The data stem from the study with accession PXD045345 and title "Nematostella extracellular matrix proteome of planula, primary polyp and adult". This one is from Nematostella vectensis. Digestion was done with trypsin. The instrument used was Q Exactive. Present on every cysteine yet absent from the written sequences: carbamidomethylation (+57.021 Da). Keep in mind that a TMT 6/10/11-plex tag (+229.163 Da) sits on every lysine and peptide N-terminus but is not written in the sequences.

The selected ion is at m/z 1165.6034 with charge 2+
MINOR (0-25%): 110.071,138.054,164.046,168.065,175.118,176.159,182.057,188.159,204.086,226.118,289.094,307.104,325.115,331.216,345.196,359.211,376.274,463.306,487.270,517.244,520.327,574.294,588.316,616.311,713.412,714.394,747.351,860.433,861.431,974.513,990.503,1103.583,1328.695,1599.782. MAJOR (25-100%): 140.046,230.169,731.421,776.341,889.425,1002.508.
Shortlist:
1) EQECLLPQLGSDPNGSK (confidence 0.99)
Chemical formula: C93[13C]8H166N24[15N]2O34S; Calculated mass: 2329.1990 Da; Mass error: -2.9 ppm; Intensity explained: 75%; Backbone bonds with an ion: 12 of 16; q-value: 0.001; Measured neutral mass: 2329.192 Da; Order not fixed by the main ion series: P7-Q8, G10-D12, P13-N14
Ion assignments:
226.118,internal-PQ
230.169,cleaved tag
331.216,a1
359.211,b1
376.274,y1
463.306,y2
487.270,b2
520.327,y3
588.316,a3
616.311,b3
713.412,y5-H2O
714.394,y5-NH3
731.421,y5
776.341,b4
861.431,a5
889.425,b5
974.513,a6
990.503,y8
1002.508,b6
1103.583,y9
1328.695,y11
1599.782,b12